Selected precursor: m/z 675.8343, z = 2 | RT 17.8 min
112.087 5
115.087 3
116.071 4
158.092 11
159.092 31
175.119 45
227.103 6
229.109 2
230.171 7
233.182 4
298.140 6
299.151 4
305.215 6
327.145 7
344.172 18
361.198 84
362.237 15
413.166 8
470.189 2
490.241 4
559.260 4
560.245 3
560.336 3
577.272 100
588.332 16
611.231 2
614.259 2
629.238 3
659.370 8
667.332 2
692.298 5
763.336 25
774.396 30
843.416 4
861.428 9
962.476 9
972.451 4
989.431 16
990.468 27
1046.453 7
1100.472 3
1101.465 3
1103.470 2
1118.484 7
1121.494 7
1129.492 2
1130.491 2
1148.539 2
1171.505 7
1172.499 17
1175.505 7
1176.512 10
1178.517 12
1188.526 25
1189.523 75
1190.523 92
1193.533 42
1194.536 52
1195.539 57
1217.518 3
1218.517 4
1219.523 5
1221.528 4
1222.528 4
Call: [+304.2071]-GPEADSEWR (99%)
Modified residues: a TMTpro tag on the N-terminus
Molecular formula: C52[13C]7H88N14[15N]2O20
Calculated mass: 1349.6536 Da
Share of listed intensity explained: 51%
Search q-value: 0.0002
Protein: Eukaryotic translation initiation factor 3 subunit A (EIF3A, Q14152)
Precursor neutral mass: 1349.654 Da
Fragment assignments:
112.087 immonium R-NH3
158.092 y1-NH3
159.092 immonium W
175.119 y1
227.103 internal PE
298.140 internal PEA
305.215 intact tag
344.172 y2-NH3
361.198 y2
362.237 b1
413.166 internal PEAD
490.241 y3
559.260 y4-H2O
560.245 y4-NH3
560.336 a3
577.272 y4
588.332 b3
629.238 internal PEADSE
659.370 b4
692.298 y5
763.336 y6
774.396 b5
843.416 b6-H2O
861.428 b6
962.476 a7
972.451 b7-H2O
989.431 y8
990.468 b7

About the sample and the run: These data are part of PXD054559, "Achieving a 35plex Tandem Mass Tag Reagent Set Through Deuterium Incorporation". The sample is from Homo sapiens. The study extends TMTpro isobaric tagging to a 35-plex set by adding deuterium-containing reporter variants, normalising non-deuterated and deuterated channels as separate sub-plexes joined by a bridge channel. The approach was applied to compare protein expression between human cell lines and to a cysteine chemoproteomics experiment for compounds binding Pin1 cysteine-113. Experimental condition: material: cells. The sample was digested using trypsin. The fragmentation method was HCD.